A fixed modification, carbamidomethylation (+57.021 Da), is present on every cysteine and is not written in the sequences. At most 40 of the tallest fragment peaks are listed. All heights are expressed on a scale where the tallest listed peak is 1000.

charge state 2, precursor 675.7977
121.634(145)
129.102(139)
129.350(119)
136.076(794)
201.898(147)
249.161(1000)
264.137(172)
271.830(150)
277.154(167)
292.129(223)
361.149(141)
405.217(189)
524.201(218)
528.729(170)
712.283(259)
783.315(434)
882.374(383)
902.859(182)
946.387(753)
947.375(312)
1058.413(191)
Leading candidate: LYQYASTDM[Oxidation]DK
Certainty: confident, 99%
Mods: oxidation on M9; Chemical formula: C58H87N13O22S; Theoretical neutral mass: 1349.5809 Da; Precursor error: -0.1 ppm; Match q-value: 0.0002; Measured neutral mass: 1349.581 Da; Order taken from the database: L1-Y2, S6-T7, D8-K11
Peaks accounted for:
ion	m/z
a2	249.161
imm. Y	136.076
y8	946.387
y7	783.315
y6	712.283
internal-YQ	292.129
y4	524.201
b3	405.217
internal-YQ-CO	264.137
y9-H2O(2+)	528.729
b2	277.154
y1-H2O	129.102

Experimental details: Species in the dataset: Spodoptera frugiperda and Trichoplusia ni. Sample conditions: strain: High Five; material: cells; extract: tryptic peptides, high pH reversed-phase prefractionated; method: MaxQuant Andromeda peak list, HCD FTMS. Proteins were subjected to digestion with trypsin. Fragments with a clear isotope pattern were recalculated as singly charged ions.